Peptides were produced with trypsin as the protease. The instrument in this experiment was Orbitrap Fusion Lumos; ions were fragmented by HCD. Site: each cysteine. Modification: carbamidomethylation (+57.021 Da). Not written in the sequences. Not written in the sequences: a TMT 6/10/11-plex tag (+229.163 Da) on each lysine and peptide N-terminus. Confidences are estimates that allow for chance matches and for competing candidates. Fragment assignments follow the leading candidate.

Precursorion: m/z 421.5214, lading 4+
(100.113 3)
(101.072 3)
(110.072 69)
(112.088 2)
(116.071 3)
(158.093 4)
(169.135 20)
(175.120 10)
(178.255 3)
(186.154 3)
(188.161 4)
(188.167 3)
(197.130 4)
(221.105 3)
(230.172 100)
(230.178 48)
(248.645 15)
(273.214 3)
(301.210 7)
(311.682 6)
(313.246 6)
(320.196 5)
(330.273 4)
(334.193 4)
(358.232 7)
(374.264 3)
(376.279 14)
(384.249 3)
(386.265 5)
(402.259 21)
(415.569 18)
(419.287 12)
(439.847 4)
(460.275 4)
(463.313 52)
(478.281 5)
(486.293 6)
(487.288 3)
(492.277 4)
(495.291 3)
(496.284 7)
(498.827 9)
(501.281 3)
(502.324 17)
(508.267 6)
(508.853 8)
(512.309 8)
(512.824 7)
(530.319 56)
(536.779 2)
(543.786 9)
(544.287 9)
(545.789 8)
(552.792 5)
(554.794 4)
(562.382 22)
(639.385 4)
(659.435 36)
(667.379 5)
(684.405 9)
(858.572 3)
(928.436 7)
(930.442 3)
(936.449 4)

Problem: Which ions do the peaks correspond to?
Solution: 376.279 [y1], 463.313 [y2], 562.382 [y3], 659.435 [y4], 508.853 [y5++], 301.210 [b1], 402.259 [b2], 530.319 [b3], 667.379 [b4], 334.193 [b4++], 512.824 [b5++], 384.249 [b2-H2O], 512.309 [b3-H2O], 273.214 [a1], 374.264 [a2], 502.324 [a3], 639.385 [a4], 169.135 [internal PV-CO], 197.130 [internal PV], 101.072 [imm(Q)], 110.072 [imm(H)], 230.172 [tag ion]

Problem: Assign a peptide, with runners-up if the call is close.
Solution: ATQHKPVSK
Conf.: secure, 99%